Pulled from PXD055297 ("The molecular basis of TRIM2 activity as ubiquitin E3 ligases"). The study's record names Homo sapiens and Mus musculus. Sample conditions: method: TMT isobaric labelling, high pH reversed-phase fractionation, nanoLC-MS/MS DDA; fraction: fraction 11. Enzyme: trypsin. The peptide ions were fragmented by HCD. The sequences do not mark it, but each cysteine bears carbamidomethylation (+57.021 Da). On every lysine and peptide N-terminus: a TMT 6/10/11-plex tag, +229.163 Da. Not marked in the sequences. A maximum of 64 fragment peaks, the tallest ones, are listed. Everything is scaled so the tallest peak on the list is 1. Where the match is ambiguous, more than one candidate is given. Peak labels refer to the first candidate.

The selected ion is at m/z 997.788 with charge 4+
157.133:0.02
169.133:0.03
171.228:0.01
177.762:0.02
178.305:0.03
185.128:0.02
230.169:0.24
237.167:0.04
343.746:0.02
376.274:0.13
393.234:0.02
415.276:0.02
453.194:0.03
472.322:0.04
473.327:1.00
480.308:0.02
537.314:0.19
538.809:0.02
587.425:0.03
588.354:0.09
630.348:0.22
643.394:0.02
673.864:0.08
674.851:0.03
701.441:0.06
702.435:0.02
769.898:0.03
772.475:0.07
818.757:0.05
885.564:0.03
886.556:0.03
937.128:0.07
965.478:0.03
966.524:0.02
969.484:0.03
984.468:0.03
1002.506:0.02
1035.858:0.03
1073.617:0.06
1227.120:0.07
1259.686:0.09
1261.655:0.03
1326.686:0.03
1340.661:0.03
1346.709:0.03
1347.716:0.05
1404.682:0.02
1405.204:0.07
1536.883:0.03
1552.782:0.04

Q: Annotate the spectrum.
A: 376.274 y1, 473.327 y2, 237.167 y2^2, 588.354 y3, 701.441 y4, 772.475 y5, 885.564 y6, 587.425 b1, 415.276 b3^2, 1073.617 b5, 537.314 b5^2, 1259.686 b7, 630.348 b7^2, 1346.709 b8, 673.864 b8^2, 1227.120 b15^2, 1404.682 b18^2, 157.133 int LA-CO, 185.128 int LA, 453.194 int PEEP, 230.169 tag ion, 1347.716 b8 13C

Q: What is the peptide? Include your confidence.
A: KLEEDADSPSCFEEKPEEPVVLALDPK
ID confidence: confident
Other possibilities: none close

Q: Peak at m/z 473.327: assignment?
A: Peak at m/z 473.327, assigned y2: the last 2 residues (PK), charge 1+.